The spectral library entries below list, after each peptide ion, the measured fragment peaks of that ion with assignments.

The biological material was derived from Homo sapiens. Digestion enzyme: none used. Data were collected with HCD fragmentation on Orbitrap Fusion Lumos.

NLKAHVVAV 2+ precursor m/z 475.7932
<peaks>
110.07 : 10 = imm. H
118.09 : 14 = y1
120.08 : 16
129.10 : 22
132.10 : 11
136.08 : 13
143.12 : 13
166.05 : 6
171.11 : 19 = y2-H2O
171.15 : 5
183.11 : 7
189.12 : 46 = y2
199.11 : 4
200.14 : 51 = a2
227.10 : 6
228.13 : 16 = b2
243.11 : 11
268.67 : 5
282.67 : 37 = b5^2
288.19 : 6 = y3
308.17 : 11 = internal-AHV
309.69 : 5
312.62 : 7
318.20 : 36
323.69 : 8 = b6-NH3^2
332.20 : 74 = b6^2
348.14 : 9
359.22 : 5
367.74 : 32
373.22 : 5 = b7-NH3^2
381.73 : 29 = b7^2
407.24 : 5 = internal-AHVV
409.26 : 6 = b4-H2O
417.25 : 18 = b8^2
418.75 : 20
427.27 : 6 = b4
436.27 : 17 = internal-KAHV
453.17 : 7
467.28 : 4 = parent-NH3^2
467.78 : 6
478.27 : 5
535.34 : 23
536.33 : 13 = a5
547.30 : 10 = b5-NH3
564.33 : 100 = b5
606.37 : 17
610.40 : 20
624.24 : 5
635.40 : 10
646.37 : 10 = b6-NH3
648.42 : 5
658.40 : 8
663.39 : 66 = b6
695.27 : 6
723.45 : 21 = y7
729.44 : 5
734.46 : 5 = a7
739.45 : 6
745.44 : 7 = b7-NH3
762.46 : 24 = b7
795.47 : 5
802.50 : 7
833.50 : 7 = b8
836.50 : 6
</peaks>
Confidence: secure

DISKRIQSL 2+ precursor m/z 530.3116
<peaks>
110.07 : 3
120.08 : 3
129.10 : 6
132.10 : 5 = y1
136.08 : 7
138.05 : 3
173.13 : 2
201.12 : 90 = a2
216.13 : 4 = internal-SK
219.08 : 2
219.13 : 11 = y2
229.12 : 16 = b2
242.15 : 2 = internal-IQ
263.14 : 2
301.13 : 2
316.15 : 3 = b3
318.14 : 8
329.18 : 3 = y3-H2O
343.22 : 2
347.19 : 2 = y3
350.71 : 2
359.71 : 2
365.73 : 2
372.74 : 3 = y6^2
398.74 : 2
407.25 : 6 = y7-H2O^2
412.73 : 2 = b7-NH3^2
416.26 : 41 = y7^2
421.25 : 5 = b7^2
450.77 : 4
455.76 : 3 = b8-H2O^2
463.79 : 2 = y8-H2O^2
464.29 : 2 = y8-H2O^2 13C
464.76 : 7 = b8^2
472.80 : 26 = y8^2
473.77 : 23
477.79 : 3
507.31 : 4
512.79 : 2
521.31 : 13 = parent-H2O^2
521.80 : 20 = parent-NH3^2
542.20 : 2
560.21 : 2
596.35 : 10
600.35 : 5 = b5
613.38 : 9
616.38 : 13 = y5
682.40 : 2
683.38 : 2
685.44 : 3 = a6
700.41 : 8
713.43 : 5 = b6
718.42 : 3
726.37 : 3
726.46 : 2 = y6-H2O
734.34 : 2
744.47 : 15 = y6
813.50 : 6 = y7-H2O
814.48 : 8 = y7-NH3
824.46 : 2 = b7-NH3
831.51 : 100 = y7
840.41 : 2
841.49 : 13 = b7
946.53 : 3
</peaks>
Confidence: secure

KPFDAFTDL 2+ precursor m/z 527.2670
<peaks>
114.04 : 7
120.08 : 53 = imm. F
127.09 : 9
129.10 : 13
132.10 : 73 = y1
133.09 : 10
136.08 : 37
152.06 : 15
154.80 : 11
168.02 : 10
172.66 : 10
178.21 : 16
178.22 : 16
180.97 : 11
182.08 : 11
184.17 : 10
187.11 : 13
201.12 : 12
202.11 : 14
212.11 : 15
217.08 : 25
227.18 : 15
229.12 : 13 = y2-H2O
236.09 : 10
247.13 : 61 = y2
253.09 : 11
270.61 : 12
281.10 : 29
303.15 : 64
320.17 : 47
348.12 : 13
348.62 : 18
349.12 : 28
375.76 : 14
376.27 : 40
391.16 : 32
394.18 : 14
423.70 : 22
431.19 : 19 = internal-PFDA
447.71 : 19
448.21 : 24
462.21 : 21
473.73 : 44
476.82 : 26
492.26 : 13
495.34 : 29
559.29 : 35 = b5
694.39 : 15
696.23 : 44
702.27 : 15
706.35 : 58 = b6
734.34 : 28
735.34 : 64
786.42 : 12
789.40 : 17 = b7-H2O
807.41 : 47 = b7
809.32 : 48
824.53 : 19
841.45 : 18
869.56 : 42
904.42 : 16 = b8-H2O
922.43 : 100 = b8
</peaks>
Confidence: secure